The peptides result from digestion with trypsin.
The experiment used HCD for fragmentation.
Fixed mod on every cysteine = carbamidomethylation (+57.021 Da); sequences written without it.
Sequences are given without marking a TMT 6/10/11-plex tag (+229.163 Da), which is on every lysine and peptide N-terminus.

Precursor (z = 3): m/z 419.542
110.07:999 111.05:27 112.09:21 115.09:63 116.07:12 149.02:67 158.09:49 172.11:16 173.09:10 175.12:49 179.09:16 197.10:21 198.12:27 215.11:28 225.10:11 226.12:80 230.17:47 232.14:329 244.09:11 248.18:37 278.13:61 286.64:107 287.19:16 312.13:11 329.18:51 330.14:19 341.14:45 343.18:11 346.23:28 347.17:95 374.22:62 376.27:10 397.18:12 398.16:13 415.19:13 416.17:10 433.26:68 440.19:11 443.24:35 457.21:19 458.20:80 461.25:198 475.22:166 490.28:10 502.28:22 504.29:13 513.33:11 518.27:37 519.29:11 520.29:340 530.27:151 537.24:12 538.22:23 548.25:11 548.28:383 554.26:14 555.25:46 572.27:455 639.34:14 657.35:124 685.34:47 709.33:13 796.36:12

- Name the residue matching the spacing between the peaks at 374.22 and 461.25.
  The residue matching the gap of 87.03 is serine (S), residue mass 87.03.

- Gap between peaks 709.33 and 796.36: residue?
  Gap of 87.03 observed, consistent with residue mass 87.03 for serine (S).

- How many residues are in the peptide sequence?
  Length: 10 residues.

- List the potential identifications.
  GSSSHPQDGR [99%]

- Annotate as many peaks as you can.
    175.12 y1
  232.14 y2
  347.17 y3
  475.22 y4
  572.27 y5
  286.64 y5++
  709.33 y6
  796.36 y7
  287.19 b1
  374.22 b2
  461.25 b3
  548.28 b4
  685.34 b5
  343.18 b5++
  158.09 y1-NH3
  215.11 y2-NH3
  330.14 y3-NH3
  457.21 y4-H2O
  458.20 y4-NH3
  554.26 y5-H2O
  555.25 y5-NH3
  278.13 y5-NH3++
  443.24 b3-H2O
  530.27 b4-H2O
  346.23 a2
  433.26 a3
  520.29 a4
  657.35 a5
  197.10 internal SH-CO
  198.12 internal PQ-CO
  225.10 internal SH
  226.12 internal PQ
  244.09 internal QD
  312.13 internal SSH
  341.14 internal PQD
  398.16 internal PQDG
  110.07 imm(H)
  112.09 imm(R-NH3)
  230.17 whole tag

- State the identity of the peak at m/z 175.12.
  At m/z 175.12 the ion is y1, which denotes the last residue (R), charge 1+.

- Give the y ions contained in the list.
  y1, y2, y3, y4, y5, y6 and y7.

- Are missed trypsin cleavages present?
  No, none.

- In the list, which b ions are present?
  b1, b2, b3, b4 and b5.